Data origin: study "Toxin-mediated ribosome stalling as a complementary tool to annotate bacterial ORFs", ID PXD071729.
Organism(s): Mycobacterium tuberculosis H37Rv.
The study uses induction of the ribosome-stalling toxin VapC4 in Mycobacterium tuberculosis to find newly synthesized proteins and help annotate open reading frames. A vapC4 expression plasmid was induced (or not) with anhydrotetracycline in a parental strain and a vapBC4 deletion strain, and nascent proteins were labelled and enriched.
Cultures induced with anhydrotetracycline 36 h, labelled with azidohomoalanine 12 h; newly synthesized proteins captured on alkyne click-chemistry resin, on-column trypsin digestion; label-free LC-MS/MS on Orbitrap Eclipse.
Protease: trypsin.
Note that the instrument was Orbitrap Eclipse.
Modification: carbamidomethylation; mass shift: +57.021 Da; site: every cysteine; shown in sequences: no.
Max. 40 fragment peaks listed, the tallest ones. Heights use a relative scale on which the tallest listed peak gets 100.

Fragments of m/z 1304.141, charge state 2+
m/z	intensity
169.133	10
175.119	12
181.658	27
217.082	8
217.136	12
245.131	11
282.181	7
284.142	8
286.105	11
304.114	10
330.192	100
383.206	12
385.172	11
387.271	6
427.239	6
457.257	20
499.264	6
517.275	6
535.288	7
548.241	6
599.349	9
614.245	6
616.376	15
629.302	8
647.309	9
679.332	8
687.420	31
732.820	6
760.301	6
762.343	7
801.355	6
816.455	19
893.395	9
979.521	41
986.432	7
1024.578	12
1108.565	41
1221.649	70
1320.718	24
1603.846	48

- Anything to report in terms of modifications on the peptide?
  None.

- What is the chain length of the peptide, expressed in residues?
  Length: 24 residues.

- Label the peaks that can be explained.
  y1 at 175.119, int SE at 217.082, a2 at 217.136, b2 at 245.131, int PW at 284.142, int SES-H2O at 286.105, int SES at 304.114, int PWV at 383.206, y3 at 387.271, b5 at 548.241, y6-NH3 at 599.349, y6 at 616.376, b6-H2O at 629.302, b6 at 647.309, y7 at 687.420, b7 at 762.343, b8-H2O at 801.355, y8 at 816.455, y9 at 979.521, b10-H2O at 986.432, y10 at 1108.565, y11 at 1221.649, y12 at 1320.718, y14 at 1603.846

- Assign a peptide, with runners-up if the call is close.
  LMSESVDGGQPWVLEYEAGTAVIR (prob. 99%)

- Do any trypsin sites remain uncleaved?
  It has none.